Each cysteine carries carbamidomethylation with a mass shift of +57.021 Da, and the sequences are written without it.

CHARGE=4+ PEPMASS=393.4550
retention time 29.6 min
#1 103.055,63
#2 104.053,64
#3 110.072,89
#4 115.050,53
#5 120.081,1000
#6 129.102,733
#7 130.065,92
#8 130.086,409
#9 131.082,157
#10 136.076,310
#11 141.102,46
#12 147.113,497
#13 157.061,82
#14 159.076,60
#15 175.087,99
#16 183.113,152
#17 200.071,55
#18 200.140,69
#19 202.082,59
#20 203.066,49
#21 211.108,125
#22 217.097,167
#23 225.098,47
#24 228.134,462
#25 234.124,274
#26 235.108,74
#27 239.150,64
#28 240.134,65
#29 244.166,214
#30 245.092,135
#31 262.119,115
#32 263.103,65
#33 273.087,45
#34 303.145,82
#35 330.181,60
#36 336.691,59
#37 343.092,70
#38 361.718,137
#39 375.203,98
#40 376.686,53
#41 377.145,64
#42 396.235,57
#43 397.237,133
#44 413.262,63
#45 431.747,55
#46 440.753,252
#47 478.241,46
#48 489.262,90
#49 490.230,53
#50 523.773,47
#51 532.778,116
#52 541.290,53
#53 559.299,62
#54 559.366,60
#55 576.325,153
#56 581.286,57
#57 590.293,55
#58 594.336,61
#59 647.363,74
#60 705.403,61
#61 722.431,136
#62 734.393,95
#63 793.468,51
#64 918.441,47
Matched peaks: {"y1 +K": 147.113, "y4 +RQK": 559.366, "y5 +Y": 722.431, "y5^2+": 361.718, "y6 +A": 793.468, "y6^2+": 397.237, "y7^2+ +S": 440.753, "y9^2+ +SN": 541.290, "b2 +IN": 228.134, "b3 +F": 375.203, "b4 +D": 490.230, "y1-H2O": 129.102, "y1-NH3": 130.086, "y5-NH3": 705.403, "y7-H2O^2+": 431.747, "y8-NH3^2+": 489.262, "y9-NH3^2+": 532.778, "y10-NH3^2+": 590.293, "b2-NH3": 211.108, "a2": 200.140, "int SA-CO": 131.082, "int SA": 159.076, "int SN": 202.082, "int DS": 203.066, "int NF-CO": 234.124, "int AY": 235.108, "int NF": 262.119, "int FD": 263.103, "int NFD": 377.145, "int RQK": 413.262, "int SAYR": 478.241, "int YRQK": 576.325, "immonium F": 120.081, "immonium Y": 136.076}
Interpretation: INFDSNSAYRQKK (0.99)
Modified residues: none
Chemical formula: C68H107N21O22
Calculated mass: 1569.7900 Da
Intensity explained: 72%
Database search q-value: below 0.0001
Source protein: Succinate--CoA ligase [ADP-forming] subunit beta, mitochondrial (Sucla2, Q9Z2I9)
Position in protein: 275-287
Taxon: Mus musculus
Neutral mass: 1569.791 Da
Stretches of unproven order: I1-N2, S5-N6, R10-K12

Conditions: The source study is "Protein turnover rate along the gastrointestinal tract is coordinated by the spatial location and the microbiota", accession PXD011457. Sample origin: Mus musculus. Proteins were cut into peptides with trypsin. Fragmentation was done with HCD.